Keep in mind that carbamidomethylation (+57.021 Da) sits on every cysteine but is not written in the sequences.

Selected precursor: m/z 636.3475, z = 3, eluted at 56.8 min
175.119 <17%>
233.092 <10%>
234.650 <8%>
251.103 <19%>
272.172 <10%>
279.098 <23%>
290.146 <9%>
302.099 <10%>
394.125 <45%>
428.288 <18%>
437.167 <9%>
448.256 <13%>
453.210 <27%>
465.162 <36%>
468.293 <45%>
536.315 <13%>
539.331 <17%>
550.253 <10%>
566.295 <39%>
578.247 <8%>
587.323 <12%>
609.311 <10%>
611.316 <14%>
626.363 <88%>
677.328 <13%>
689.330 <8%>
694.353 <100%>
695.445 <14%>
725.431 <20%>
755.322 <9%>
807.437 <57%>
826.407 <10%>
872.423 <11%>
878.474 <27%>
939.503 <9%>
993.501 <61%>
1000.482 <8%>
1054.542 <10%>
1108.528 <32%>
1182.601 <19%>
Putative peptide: KLSVPAVDEDQVSAPVPR [99%]
Chemical formula: C83H139N23O28 | Theoretical neutral mass: 1906.0160 Da | Mass error: +2.5 ppm | Intensity explained: 29% | Bond coverage: 9 of 17 | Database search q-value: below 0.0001 | Organism: Cricetulus griseus
Fragment matches:
626.363 → y6
468.293 → y4
725.431 → y7
1182.601 → b11
428.288 → b4
175.119 → y1
539.331 → y5
695.445 → b7
1054.542 → b10
272.172 → y2
234.650 → y4(2+)
Another precursor seems to contribute: YDDAIQLYDR [z=2] - b2 279.098, y2 290.146, b3 394.125, y3 453.210, b4 465.162, y4 566.295, b5 578.247, y5 694.353, y6 807.437, y7 878.474, y8 993.501, y9 1108.528

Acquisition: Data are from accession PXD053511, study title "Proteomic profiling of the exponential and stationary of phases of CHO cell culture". Species of origin: Cricetulus griseus. Sample details: strain: CHO-K1GS (non-antibody producing); material: cell pellet; medium: CD FortiCHO with 4 mM L-glutamine; treatment: cycloheximide before harvest; dose: 100 µg/ml for 5 min; time: 96 h (exponential phase). Cleaved with trypsin. Acquisition details: instrument Orbitrap Eclipse, fragmentation HCD.